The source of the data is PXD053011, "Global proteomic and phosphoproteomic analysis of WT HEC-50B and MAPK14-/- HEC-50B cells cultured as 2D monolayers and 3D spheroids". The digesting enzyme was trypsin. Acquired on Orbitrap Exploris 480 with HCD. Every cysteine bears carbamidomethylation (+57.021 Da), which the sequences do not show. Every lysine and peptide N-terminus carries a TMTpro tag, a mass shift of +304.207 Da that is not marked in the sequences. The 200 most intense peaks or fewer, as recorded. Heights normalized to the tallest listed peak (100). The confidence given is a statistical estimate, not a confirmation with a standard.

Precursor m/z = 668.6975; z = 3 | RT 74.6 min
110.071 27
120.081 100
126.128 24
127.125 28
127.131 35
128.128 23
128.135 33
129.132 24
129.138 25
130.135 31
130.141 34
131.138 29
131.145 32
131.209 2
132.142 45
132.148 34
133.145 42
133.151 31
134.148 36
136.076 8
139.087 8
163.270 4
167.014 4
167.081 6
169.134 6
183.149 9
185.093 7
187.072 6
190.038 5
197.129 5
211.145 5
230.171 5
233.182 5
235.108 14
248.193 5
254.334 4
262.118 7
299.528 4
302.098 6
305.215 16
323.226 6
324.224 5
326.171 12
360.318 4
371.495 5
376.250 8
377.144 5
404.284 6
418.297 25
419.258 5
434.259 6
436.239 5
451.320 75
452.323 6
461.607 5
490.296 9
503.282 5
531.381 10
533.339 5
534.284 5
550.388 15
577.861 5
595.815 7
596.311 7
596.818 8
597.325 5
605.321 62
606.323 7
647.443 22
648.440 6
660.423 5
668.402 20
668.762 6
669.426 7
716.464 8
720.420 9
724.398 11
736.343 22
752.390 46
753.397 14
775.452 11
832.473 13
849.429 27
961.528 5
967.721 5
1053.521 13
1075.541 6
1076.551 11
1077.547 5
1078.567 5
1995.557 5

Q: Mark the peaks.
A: 451.32 y1 +K | 550.39 y2 +V | 647.44 y3 +P | 324.22 y3++ | 376.25 b1 +A | 490.30 b2 +N | 605.32 b3 +D | 752.39 b4 +F | 716.46 y4-H3PO4 | 577.86 y8-H3PO4++ | 724.40 a4 | 169.13 internal PV-CO | 183.15 internal PL-CO | 197.13 internal PV | 211.15 internal PL | 326.17 internal PLD | 377.14 internal NDF | 120.08 Imm-F | 305.22 tag ion | 126.13 reporter ion | 127.13 reporter ion | 127.13 reporter ion | 128.13 reporter ion | 128.14 reporter ion | 129.13 reporter ion | 129.14 reporter ion | 130.14 reporter ion | 130.14 reporter ion | 131.14 reporter ion | 131.15 reporter ion | 132.14 reporter ion | 132.15 reporter ion | 133.15 reporter ion | 133.15 reporter ion | 134.15 reporter ion | 452.32 y1 13C | 606.32 b3 13C | 648.44 y3 13C | 753.40 b4 13C

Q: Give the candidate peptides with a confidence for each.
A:
1) ANDFPLDLS[Phospho]PVK (near certain)

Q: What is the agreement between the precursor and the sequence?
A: Calculated m/z 668.6948 implies an error of +4.0 ppm.

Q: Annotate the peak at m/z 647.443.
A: The peak at m/z 647.443 belongs to y3, i.e. the last 3 residues (PVK), charge 1+.

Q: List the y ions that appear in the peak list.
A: y1, y2 and y3.